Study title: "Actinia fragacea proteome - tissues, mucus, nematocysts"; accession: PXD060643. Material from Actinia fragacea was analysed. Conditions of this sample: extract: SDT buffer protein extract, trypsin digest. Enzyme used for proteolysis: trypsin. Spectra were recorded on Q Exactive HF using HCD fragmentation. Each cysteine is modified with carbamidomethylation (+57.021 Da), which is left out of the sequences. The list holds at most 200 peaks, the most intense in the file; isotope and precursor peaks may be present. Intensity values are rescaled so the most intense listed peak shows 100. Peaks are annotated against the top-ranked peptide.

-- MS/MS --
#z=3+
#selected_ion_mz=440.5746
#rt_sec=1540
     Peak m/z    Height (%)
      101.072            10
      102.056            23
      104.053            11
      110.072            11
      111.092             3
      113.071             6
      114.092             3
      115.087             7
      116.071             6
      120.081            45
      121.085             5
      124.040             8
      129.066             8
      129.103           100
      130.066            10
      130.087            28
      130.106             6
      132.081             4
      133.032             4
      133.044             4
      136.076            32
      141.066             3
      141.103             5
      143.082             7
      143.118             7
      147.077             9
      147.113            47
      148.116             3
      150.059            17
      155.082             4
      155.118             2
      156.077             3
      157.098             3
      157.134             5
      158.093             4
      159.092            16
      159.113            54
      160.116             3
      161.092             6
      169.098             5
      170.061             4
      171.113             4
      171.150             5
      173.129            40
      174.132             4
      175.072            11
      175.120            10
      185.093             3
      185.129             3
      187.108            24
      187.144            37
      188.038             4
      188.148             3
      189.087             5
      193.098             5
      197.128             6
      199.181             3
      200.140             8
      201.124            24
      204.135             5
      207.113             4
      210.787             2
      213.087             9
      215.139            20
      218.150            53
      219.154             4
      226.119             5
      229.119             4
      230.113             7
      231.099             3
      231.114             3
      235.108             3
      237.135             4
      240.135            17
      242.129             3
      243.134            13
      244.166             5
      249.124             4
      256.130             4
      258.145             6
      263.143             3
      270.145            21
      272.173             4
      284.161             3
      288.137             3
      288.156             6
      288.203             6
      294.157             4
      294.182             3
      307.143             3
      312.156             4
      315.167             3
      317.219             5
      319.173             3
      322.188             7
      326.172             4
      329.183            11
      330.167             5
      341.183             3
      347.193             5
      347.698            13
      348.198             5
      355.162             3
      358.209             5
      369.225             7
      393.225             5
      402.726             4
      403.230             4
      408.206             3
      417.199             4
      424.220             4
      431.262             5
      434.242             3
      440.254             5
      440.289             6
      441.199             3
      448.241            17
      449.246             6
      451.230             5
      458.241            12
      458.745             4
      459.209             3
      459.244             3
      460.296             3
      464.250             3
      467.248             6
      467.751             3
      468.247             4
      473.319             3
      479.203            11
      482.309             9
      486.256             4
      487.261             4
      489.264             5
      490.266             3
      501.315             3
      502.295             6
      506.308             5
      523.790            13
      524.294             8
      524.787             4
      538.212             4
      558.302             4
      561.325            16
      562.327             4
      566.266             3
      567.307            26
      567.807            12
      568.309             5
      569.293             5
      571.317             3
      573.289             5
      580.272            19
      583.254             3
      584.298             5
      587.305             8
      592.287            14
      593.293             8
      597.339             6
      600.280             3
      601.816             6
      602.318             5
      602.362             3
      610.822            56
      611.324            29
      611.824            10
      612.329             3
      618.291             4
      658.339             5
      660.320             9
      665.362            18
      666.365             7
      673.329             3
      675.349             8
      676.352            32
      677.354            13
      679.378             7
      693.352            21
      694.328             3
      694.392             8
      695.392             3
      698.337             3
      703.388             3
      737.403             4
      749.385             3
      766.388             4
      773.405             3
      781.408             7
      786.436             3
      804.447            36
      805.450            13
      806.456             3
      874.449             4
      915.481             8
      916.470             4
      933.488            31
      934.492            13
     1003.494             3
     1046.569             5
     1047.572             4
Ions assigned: y1 +K 147.113, y2 +A 218.150, y3 +E 347.193, y4 +T 448.241, y5 +L 561.325, y6 +D 676.352, y7 +K 804.447, y7++ 402.726, y8 +E 933.488, y8++ 467.248, y9 +L 1046.569, y9++ 523.790, y10++ +S 567.307, y11++ +S 610.822, b2 +VS 187.108, b11++ 587.305, y1-H2O 129.103, y1-NH3 130.087, y2-H2O 200.140, y2-NH3 201.124, y3-H2O 329.183, y3-NH3 330.167, y6-H2O 658.339, y7-H2O 786.436, y8-H2O 915.481, y8-NH3 916.470, y8-H2O++ 458.241, y10-H2O++ 558.302, y11-H2O++ 601.816, b2-H2O 169.098, b3-H2O 256.130, a2 159.113, int(SSL-H2O) 270.145, int(SSL) 288.156, int(SSLE) 417.199, int(DLTE) 459.209, int(LEKD) 486.256, Imm-E 102.056, y1-H2O isotope 130.106, y1 isotope 148.116, a2 isotope 160.116, y2 isotope 219.154, y7++ isotope 403.230, y4 isotope 449.246, y8-H2O++ isotope 458.745, y8-H2O++ 2nd isotope 459.244, y8++ isotope 467.751, y9++ isotope 524.294, y5 isotope 562.327, y10++ isotope 567.807, y10++ 2nd isotope 568.309, y11-H2O++ isotope 602.318, y11++ isotope 611.324, y11++ 2nd isotope 611.824, y11++ 3rd isotope 612.329, y6 isotope 677.354, y7 isotope 805.450, y7 2nd isotope 806.456, y8 isotope 934.492, y9 isotope 1047.572
Rank 1: VSSLEKDLTEAK
Certainty: very high
Calculated monoisotopic mass: 1318.6980 Da
Bonds covered: 11 of 11
Source protein: Ribosome-binding protein 1-like (LOC116301044, A0A6P8IH09)
Measured neutral mass: 1318.702 Da